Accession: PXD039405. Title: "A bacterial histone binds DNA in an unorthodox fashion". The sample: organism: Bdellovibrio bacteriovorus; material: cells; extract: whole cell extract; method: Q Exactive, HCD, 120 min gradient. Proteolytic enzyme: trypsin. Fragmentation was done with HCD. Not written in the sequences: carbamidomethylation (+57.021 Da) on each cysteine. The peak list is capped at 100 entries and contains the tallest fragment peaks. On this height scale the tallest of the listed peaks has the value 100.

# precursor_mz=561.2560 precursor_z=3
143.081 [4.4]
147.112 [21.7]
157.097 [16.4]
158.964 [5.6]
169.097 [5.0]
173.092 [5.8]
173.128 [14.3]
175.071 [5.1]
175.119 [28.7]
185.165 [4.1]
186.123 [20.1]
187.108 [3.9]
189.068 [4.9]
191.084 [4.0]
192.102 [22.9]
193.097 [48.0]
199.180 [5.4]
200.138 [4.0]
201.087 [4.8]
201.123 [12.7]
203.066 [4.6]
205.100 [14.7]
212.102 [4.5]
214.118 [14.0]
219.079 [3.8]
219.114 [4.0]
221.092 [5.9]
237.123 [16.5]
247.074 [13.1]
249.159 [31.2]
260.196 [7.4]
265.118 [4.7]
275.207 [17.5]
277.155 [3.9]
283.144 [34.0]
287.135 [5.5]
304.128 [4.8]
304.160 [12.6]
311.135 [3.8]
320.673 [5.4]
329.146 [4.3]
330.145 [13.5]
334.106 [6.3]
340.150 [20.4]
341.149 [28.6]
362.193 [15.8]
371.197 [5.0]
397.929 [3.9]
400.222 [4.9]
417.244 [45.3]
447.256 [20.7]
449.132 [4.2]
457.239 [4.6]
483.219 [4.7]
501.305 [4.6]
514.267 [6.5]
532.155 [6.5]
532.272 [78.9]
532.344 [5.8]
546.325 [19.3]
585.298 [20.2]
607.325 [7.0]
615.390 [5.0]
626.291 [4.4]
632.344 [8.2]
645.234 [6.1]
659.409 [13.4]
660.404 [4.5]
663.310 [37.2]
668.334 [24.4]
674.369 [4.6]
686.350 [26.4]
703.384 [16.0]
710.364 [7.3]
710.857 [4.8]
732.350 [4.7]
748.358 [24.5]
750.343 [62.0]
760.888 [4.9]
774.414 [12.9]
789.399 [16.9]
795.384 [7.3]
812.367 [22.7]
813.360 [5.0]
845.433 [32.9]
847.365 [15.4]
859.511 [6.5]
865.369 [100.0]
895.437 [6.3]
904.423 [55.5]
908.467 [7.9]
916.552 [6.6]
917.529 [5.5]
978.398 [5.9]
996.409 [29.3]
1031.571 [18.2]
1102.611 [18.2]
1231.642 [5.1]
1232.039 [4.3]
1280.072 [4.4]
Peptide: GKDGVGATMDSMDLER [very high, 99%]
PTMs: none; Monoisotopic mass: 1680.7447 Da; Source protein: Elongation factor G 2 (fusA2, Q6MP77); Protein positions: 45-60; Precursor neutral mass: 1680.746 Da; Residues the ladder does not order: G1-K2, D3-V5, G6-A7
Fragment assignments:
- 157.10: internal GV
- 169.10: b2-NH3
- 173.09: internal AT
- 175.07: internal DS-CO
- 175.12: y1
- 186.12: b2
- 191.08: internal SM-CO
- 203.07: internal DS
- 214.12: internal GVG
- 219.08: internal SM
- 247.07: internal MD
- 287.14: y2-NH3
- 304.16: y2
- 329.15: internal DGVG
- 334.11: internal MDS
- 400.22: y3-NH3
- 417.24: y3
- 449.13: internal DSMD
- 457.24: b5
- 532.27: y4
- 585.30: b7
- 663.31: y5
- 668.33: b8-H2O
- 686.35: b8
- 750.34: y6
- 847.37: y7-H2O
- 865.37: y7
- 978.40: y8-H2O
- 996.41: y8
Probable second peptide in the scan: YTGMEADGSLLVGDKK [z=3] - y1 147.11, b2 265.12, y2 275.21, y4 447.26, y5 546.33, y6 659.41, y10 1031.57, y11 1102.61, y12 1231.64